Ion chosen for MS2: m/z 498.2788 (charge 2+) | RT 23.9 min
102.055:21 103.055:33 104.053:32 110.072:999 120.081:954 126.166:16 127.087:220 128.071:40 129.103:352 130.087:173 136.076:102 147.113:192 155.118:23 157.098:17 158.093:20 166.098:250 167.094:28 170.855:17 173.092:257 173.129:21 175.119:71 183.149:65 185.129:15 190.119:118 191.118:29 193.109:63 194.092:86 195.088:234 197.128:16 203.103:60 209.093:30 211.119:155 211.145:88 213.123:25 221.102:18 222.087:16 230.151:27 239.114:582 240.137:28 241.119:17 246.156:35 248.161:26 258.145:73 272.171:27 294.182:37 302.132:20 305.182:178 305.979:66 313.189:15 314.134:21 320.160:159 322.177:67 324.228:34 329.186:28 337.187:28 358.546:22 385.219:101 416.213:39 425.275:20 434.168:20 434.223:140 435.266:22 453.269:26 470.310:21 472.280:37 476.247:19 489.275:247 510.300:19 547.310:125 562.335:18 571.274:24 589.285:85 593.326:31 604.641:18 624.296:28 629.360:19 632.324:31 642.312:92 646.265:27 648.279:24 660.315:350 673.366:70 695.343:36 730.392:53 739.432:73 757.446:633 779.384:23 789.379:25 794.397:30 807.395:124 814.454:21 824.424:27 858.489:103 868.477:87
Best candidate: HTPLLEGTK
Conf.: 99%
Alternative assignments: none found
Formula: C44H74N12O14 | Calculated monoisotopic mass: 994.5447 Da | Precursor mass error: -1.7 ppm | Bonds covered: 7 of 8 | Specificity: one end was not made by the enzyme | Order not shown by the fragments: P3-L4
Labelled peaks: 102.055: imm. E; 110.072: imm. H; 129.103: y1-H2O; 130.087: y1-NH3; 147.113: y1; 183.149: PL-CO internal; 211.119: a2; 211.145: PL internal; 221.102: b2-H2O; 230.151: y2-H2O; 239.114: b2; 248.161: y2; 305.182: y3; 324.228: PLL internal; 337.187: b6-H2O 2+; 416.213: y4-H2O; 425.275: TPLL internal; 434.223: y4; 453.269: PLLE internal; 489.275: precursor-H2O 2+; 547.310: y5; 562.335: b5; 673.366: b6-H2O; 730.392: b7-H2O; 739.432: y7-H2O; 757.446: y7; 858.489: y8

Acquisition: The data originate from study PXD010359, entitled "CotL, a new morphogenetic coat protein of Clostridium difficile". Derived from Clostridioides difficile 630. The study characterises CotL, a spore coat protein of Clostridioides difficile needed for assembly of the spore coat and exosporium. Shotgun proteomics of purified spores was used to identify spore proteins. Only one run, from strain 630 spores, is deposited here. Conditions of this sample: strain: 630; material: spores; extract: total spore proteins, urea 8 M. The protein sample was treated with trypsin for digestion. Which instrument and fragmentation? Q Exactive HF and HCD.